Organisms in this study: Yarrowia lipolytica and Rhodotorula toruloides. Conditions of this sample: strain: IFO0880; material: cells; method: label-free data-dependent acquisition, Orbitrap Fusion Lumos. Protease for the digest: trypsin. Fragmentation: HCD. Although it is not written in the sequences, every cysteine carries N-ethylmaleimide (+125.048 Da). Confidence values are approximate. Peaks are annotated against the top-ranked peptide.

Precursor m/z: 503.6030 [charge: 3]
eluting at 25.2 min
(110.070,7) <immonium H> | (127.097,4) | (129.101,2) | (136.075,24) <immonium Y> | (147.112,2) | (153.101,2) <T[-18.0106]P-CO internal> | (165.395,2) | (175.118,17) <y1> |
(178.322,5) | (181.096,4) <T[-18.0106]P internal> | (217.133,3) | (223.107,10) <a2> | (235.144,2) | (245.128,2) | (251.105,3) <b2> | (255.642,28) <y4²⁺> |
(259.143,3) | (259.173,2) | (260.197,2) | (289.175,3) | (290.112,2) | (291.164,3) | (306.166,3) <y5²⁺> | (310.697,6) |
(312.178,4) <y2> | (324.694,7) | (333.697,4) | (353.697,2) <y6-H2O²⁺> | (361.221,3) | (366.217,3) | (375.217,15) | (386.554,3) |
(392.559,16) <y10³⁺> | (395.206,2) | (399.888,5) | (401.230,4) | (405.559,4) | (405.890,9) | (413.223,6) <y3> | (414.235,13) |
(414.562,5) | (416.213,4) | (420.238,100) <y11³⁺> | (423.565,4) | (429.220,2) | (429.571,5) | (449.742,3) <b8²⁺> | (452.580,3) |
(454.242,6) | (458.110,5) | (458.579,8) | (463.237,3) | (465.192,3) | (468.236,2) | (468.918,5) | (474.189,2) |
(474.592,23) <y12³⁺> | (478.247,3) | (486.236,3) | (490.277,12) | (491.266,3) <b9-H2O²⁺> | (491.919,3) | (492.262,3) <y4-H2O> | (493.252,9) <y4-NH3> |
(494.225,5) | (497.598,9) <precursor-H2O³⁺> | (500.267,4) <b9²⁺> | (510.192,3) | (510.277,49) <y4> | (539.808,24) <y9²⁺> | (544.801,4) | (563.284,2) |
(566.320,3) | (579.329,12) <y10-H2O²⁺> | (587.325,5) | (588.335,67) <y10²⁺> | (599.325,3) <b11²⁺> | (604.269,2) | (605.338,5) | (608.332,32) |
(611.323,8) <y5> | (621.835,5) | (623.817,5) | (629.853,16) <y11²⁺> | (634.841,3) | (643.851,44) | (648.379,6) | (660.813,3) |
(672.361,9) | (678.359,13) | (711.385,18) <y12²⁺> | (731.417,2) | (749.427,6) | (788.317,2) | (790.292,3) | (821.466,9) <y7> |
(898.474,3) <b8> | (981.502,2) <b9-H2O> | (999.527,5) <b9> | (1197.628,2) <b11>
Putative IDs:
1. SYT[-18.0106]PTRPLTPTHR	highly likely, 90%
Calculated monoisotopic mass: 1507.7896 Da
Error: -1.6 ppm
Explained intensity: 59%
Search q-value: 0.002
Protein: BY PROTMAP: gi|472587693|gb|EMS25189.1| DNA polymerase phi subunit [Rhodosporidium toruloides NP11] gi|647398750|emb|CDR42965.1| RHTO0S07e05952g1_1 [Rhodosporidium toruloides] (FGENESH: predicted gene_7.177, A0A0K3CL55)
Taxon: Rhodotorula toruloides
Residues the ladder does not order: T5-R6, P7-L8